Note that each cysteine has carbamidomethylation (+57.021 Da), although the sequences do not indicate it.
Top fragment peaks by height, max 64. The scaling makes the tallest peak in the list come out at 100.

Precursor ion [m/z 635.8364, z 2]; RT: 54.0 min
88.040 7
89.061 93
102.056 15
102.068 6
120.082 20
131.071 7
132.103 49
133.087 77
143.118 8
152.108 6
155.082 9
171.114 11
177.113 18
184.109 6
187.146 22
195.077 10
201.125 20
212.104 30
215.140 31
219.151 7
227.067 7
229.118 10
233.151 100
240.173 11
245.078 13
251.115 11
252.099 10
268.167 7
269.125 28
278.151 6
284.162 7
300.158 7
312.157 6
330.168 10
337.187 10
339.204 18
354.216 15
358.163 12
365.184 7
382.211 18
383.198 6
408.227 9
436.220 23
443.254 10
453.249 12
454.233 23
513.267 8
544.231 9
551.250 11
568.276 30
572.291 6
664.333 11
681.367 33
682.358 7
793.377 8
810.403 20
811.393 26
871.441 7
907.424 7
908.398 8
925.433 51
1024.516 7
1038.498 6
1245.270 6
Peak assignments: 132.103 (y1+) | 233.151 (y2+) | 212.104 (b2+) | 269.125 (b3+) | 382.211 (b4+) | 453.249 (b5+) | 568.276 (b6+) | 681.367 (b7+) | 810.403 (b8+) | 925.433 (b9+) | 215.140 (y2-H2O+) | 443.254 (y4-H2O+) | 572.291 (y5-H2O+) | 871.441 (y8-H2O+) | 195.077 (b2-NH3+) | 251.115 (b3-H2O+) | 252.099 (b3-NH3+) | 365.184 (b4-NH3+) | 436.220 (b5-NH3+) | 551.250 (b6-NH3+) | 664.333 (b7-NH3+) | 793.377 (b8-NH3+) | 907.424 (b9-H2O+) | 908.398 (b9-NH3+) | 184.109 (a2+) | 354.216 (a4+) | 143.118 (internal-GI-CO) | 155.082 (internal-PG) | 171.114 (internal-GI) | 201.125 (internal-DI-CO) | 227.067 (internal-ED-H2O) | 229.118 (internal-DI) | 245.078 (internal-ED) | 268.167 (internal-PGI) | 300.158 (internal-IAD) | 312.157 (internal-DLT-H2O) | 330.168 (internal-DLT) | 339.204 (internal-PGIA) | 358.163 (internal-DIE) | 454.233 (internal-PGIAD) | 88.040 (imm(D)) | 102.056 (imm(E))
Proposed peptide: NPGIADIEDLTL
Chance of being right: 0.99
Lower-ranked matches: none
Calculated monoisotopic mass: 1269.6452 Da
Precursor mass error: +10.2 ppm
Bonds covered: 10 of 11
Protein: Nucleoprotein (NP, A0A6G9JWQ2)
Residues: 305-316
Species: Influenza B
Peptide ends: one end was not made by the enzyme
Order not fixed by the main ion series: N1-P2

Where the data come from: Species listed for the study: Influenza B virus and Influenza B virus (B/Yamanashi/61/2008). The proteins had been digested by trypsin. Run on Q Exactive.